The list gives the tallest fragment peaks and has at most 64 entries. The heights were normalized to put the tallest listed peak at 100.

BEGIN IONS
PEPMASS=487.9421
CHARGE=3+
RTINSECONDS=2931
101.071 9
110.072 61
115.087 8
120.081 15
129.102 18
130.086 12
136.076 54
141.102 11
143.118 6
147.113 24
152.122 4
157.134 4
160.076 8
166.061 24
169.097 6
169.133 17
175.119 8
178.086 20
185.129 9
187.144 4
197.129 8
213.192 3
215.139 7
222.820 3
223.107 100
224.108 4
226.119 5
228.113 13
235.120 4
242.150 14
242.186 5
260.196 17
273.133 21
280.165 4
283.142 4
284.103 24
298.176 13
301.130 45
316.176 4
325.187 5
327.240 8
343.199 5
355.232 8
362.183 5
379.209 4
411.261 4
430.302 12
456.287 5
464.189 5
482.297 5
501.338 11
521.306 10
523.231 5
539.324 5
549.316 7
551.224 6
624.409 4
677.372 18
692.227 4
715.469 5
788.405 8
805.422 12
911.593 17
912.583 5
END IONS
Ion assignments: y1 at 147.113; y2 at 260.196; y3 2+ at 187.144; y4 at 430.302; y5 at 501.338; y7 at 715.469; y9 at 911.593; b4 at 551.224; y1-H2O at 129.102; y1-NH3 at 130.086; y2-H2O at 242.186; a2 at 223.107; a4 at 523.231; int. LA-CO at 157.134; int. PV-CO at 169.133; int. LA at 185.129; int. PV at 197.129; int. TL at 215.139; int. HP at 235.120; int. LAG at 242.150; int. YH-CO at 273.133; int. PVT-H2O at 280.165; int. PVT at 298.176; int. YH at 301.130; int. TLAG at 343.199; int. LAGI at 355.232; int. PVTL at 411.261; int. YYH at 464.189; int. PVTLA at 482.297; immonium H at 110.072; immonium Y at 136.076; a2 M+1 at 224.108
Assignment: SYYHPVTLAGILK
Certainty: very strong
Mods: none; Matched intensity: 66%; Backbone bonds with an ion: 7 of 12; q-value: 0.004; Protein: Collagenase 3 (Mmp13, P23097); Position in protein: 40-52; Precursor neutral mass: 1460.804 Da

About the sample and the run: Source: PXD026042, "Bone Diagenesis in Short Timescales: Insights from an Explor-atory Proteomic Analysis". Sample origin: Rattus rattus. Exploratory bottom-up proteomics of rat limb bones to see how post-mortem conditions affect bone protein decay over short forensic timescales. Whole carcasses and excised fleshed limbs were exposed on a plastic surface, and defleshed bones were buried in soil. Samples were retrieved at intervals over 28 weeks, with 0-week controls. Experimental condition: material: limb bone; extract: acid-insoluble guanidine hydrochloride extract. Protease used: trypsin. Instrument = Q Exactive HF.